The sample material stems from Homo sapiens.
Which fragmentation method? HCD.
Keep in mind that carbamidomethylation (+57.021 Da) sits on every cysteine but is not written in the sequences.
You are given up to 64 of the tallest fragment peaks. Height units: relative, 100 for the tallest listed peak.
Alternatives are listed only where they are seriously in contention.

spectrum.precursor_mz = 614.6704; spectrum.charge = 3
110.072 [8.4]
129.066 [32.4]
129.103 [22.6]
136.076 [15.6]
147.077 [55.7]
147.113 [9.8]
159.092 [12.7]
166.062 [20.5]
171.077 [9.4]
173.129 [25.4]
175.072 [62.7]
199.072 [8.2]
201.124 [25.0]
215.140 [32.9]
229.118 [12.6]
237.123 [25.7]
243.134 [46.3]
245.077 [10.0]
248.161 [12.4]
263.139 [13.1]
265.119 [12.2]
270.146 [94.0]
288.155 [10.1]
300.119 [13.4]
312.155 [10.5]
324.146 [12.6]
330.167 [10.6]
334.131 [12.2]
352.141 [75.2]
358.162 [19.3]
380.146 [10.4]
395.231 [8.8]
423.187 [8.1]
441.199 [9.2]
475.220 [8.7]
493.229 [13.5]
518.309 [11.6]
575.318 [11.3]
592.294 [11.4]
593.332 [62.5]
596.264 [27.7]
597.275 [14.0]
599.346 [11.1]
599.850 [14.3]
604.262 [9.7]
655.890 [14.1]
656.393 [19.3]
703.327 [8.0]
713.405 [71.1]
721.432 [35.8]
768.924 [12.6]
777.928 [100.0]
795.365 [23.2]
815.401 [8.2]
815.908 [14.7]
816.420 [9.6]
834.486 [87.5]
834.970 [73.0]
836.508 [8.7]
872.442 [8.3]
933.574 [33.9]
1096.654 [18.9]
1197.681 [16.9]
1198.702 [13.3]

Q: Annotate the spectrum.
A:
mz,ion
129.103,y1-H2O
136.076,Y immonium
147.077,a2
147.113,y1
173.129,int. SL-CO
175.072,b2
201.124,int. SL
215.140,int. IT
229.118,int. DI
237.123,int. TY-CO
243.134,int. LE
245.077,int. ED
248.161,y2
263.139,int. YV
265.119,int. TY
270.146,b3-H2O
288.155,b3
312.155,int. SLE-H2O
330.167,int. SLE
358.162,int. LED
395.231,y3
493.229,int. DITY
575.318,y5-H2O
593.332,y5
599.346,y10++
599.850,y10++ isotope
655.890,y11++
656.393,y11++ isotope
713.405,y12++
721.432,y6
768.924,y13-H2O++
777.928,y13++
933.574,y8
1096.654,y9
1197.681,y10

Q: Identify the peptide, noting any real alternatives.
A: {"SSLEDITYVLKPTFTK": "99%"}